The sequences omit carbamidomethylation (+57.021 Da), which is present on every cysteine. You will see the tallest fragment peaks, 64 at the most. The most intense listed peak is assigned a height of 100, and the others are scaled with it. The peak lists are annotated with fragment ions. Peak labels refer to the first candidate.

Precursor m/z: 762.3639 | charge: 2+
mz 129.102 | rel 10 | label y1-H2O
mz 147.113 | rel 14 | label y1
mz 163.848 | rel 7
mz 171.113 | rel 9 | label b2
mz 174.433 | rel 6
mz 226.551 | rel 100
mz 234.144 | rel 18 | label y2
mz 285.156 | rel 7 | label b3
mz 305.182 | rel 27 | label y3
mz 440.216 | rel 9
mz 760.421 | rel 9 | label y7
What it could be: {"IGNSGGMM(ox)DNIIASK": "45%", "IGNSGGM(ox)MDNIIASK": "45%"}
The peaks do not settle the modification site.

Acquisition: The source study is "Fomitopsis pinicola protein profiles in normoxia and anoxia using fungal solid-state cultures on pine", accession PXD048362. Taxon: Fomitopsis pinicola. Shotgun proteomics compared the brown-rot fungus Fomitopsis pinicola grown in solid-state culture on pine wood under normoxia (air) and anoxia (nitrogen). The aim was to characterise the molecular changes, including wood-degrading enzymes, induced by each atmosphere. The enzyme used for digestion was trypsin. Analysis was carried out on Orbitrap Exploris 480.